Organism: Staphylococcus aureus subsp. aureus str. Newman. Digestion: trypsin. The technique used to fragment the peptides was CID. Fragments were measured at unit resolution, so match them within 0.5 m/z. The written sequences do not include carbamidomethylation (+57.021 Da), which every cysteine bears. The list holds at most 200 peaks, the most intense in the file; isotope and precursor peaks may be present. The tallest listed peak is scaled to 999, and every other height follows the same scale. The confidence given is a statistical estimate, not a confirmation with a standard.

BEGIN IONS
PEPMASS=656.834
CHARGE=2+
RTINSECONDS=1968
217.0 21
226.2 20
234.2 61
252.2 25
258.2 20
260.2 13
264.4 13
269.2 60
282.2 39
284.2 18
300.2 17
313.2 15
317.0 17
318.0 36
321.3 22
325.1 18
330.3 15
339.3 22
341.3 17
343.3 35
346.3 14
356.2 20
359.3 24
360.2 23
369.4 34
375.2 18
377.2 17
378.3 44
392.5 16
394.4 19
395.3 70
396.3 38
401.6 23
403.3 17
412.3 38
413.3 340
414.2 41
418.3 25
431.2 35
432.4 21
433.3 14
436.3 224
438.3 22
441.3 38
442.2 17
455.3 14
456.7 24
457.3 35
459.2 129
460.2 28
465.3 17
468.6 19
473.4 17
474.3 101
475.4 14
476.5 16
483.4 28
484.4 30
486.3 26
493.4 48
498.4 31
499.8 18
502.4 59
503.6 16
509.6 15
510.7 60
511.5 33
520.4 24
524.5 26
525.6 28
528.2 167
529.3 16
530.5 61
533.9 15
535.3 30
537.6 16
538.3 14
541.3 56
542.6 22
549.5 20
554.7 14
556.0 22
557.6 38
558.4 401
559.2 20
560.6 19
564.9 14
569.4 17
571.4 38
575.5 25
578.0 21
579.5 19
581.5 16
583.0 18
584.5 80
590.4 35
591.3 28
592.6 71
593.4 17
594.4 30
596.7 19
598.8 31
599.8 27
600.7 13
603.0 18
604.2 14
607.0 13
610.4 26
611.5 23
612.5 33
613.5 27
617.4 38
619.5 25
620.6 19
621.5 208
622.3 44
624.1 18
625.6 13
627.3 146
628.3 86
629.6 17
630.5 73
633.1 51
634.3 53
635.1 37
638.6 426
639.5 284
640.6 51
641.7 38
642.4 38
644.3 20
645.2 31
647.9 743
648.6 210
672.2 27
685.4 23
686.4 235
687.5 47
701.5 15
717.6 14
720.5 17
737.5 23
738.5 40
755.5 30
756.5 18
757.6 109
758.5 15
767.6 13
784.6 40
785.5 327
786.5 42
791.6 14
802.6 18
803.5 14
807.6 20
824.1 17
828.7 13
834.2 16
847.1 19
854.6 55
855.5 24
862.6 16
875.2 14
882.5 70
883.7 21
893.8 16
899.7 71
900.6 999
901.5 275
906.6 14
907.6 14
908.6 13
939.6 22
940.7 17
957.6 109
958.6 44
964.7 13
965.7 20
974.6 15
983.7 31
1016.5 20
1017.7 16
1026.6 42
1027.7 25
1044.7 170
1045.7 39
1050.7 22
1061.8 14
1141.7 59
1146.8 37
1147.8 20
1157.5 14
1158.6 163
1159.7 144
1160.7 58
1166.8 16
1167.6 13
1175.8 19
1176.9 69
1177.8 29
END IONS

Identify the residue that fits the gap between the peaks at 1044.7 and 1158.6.
The match is asparagine (N): gap 113.9, residue mass 114.0.

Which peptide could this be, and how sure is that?
R(+10)YEVQVDGSNK(+8), 99%

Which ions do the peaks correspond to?
y2 (269.2) | y3 (356.2) | y4 (413.3) | y4 isotope (414.2) | a3 (431.2) | b3-H2O (441.3) | b3 (459.2) | b3 isotope (460.2) | y5 (528.2) | y5 isotope (529.3) | b4-NH3 (541.3) | b4 (558.4) | b4 isotope (559.2) | y6 (627.3) | parent-H2O(2+) (647.9) | b5 (686.4) | b5 isotope (687.5) | b6 (785.5) | b6 isotope (786.5) | b7-H2O (882.5) | b7-H2O isotope (883.7) | b7 (900.6) | b7 isotope (901.5) | b8 (957.6) | b8 isotope (958.6) | b9 (1044.7) | b9 isotope (1045.7) | b10 (1158.6) | b10 isotope (1159.7)